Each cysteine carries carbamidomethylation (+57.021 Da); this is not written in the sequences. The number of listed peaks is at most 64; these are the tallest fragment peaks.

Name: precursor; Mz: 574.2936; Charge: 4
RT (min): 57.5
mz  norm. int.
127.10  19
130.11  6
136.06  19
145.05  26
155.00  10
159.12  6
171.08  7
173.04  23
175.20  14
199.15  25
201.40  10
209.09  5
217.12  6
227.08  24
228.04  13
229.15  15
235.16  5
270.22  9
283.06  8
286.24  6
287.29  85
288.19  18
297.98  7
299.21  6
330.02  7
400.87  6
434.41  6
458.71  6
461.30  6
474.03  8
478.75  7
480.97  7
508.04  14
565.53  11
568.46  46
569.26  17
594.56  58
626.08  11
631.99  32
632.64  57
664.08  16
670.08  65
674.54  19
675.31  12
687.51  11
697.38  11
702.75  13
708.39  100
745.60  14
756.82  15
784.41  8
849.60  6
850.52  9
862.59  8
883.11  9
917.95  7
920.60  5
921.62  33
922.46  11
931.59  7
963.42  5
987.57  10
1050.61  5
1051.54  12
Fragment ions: y1 +R at 175.20, y4^2 +LRE at 287.29, y9^2 at 568.46, y10^2 +D at 626.08, y11^2 +P at 674.54, y14^3 +NRY at 594.56, y15^3 +I at 631.99, y16^3 +L at 670.08, y17^3 +D at 708.39, b2 +AT at 173.04, b4^2 +DL at 201.40, b16^2 at 917.95, y2-18 at 286.24, b2-18 at 155.00, b3-18 at 270.22, b18-18^2 at 1051.54, a2 or b3^2 at 145.05, immonium Y at 136.06
Peptide call: ATDLINRYPDNGYLDLRER
Estimated confidence: high
PTMs: none
Chemical formula: C99H156N30O33
Error: +0.1 ppm
Share of listed intensity explained: 51%
Bonds covered: 10 of 18
Taxon: Mycolicibacterium smegmatis
Measured neutral mass: 2293.145 Da

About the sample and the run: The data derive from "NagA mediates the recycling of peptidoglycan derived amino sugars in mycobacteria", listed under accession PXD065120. Source species: Mycolicibacterium smegmatis. Whole-cell proteomics of Mycobacterium smegmatis wild type and a nagA deletion mutant grown in 7H9 medium to mid-exponential phase. The study asks how loss of the GlcNAc-6-P deacetylase NagA changes cell wall related protein abundance. Conditions of this sample: material: whole cells; medium: Middlebrook 7H9; time: mid-exponential phase (OD600 0.8); genotype: wild type. The peptides result from digestion with trypsin. Spectra were acquired on Orbitrap Fusion. The fragment scans are low resolution (about ±0.5 m/z).